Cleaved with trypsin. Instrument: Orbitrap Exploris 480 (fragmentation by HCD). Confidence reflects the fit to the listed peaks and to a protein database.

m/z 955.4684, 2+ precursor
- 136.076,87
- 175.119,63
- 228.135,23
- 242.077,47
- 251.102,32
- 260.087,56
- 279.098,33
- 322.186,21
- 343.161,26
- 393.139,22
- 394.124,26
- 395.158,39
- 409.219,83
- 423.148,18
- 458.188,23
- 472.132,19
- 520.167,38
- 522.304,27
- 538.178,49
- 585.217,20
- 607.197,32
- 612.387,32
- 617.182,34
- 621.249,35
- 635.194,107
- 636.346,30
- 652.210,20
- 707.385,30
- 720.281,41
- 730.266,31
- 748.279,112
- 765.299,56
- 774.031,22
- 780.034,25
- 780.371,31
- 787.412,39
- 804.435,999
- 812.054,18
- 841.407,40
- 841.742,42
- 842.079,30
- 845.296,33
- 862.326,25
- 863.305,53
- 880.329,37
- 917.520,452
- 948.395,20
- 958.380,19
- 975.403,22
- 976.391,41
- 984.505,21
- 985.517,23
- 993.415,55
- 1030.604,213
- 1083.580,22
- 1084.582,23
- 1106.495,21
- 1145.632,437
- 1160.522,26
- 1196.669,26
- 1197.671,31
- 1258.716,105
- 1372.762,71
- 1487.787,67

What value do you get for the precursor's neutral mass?
By the relation M = (m/z − 1.00728) × 2, M is 1908.922 Da.

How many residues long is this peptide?
It contains 17 residues.

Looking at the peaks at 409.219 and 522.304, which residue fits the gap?
Between the peaks lies a gap of 113.085, matching leucine or isoleucine (L/I), for which the residue mass is 113.084.

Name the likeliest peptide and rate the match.
- GSDYDNLDILPANISFR - 99%

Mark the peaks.
imm(Y) 136.08 | y1 175.12 | int(NL) 228.14 | b3-H2O 242.08 | int(DY-CO) 251.10 | b3 260.09 | int(DY) 279.10 | y2 322.19 | int(DNL) 343.16 | int(YDN) 393.14 | int(DYD) 394.12 | a4 395.16 | y3 409.22 | b4 423.15 | int(DNLD) 458.19 | b5-H2O 520.17 | y4 522.30 | b5 538.18 | b6-NH3 635.19 | y5 636.35 | y6 707.39 | b7-NH3 748.28 | b7 765.30 | y7-NH3 787.41 | y7 804.44 | b8-H2O 862.33 | b8-NH3 863.31 | b8 880.33 | y8 917.52 | b9-H2O 975.40 | b9-NH3 976.39 | b9 993.42 | y9 1030.60 | b10 1106.50 | y10 1145.63 | y11 1258.72 | y12 1372.76 | y13 1487.79
Probable co-eluting peptide: GASSHSAYDLRDPNAQVIESHTLAVLVENEPGVLAR, charge 4, m/z 954.74; its peaks: y6 612.39 | y9 984.51 | y10 1083.58 | y11 1196.67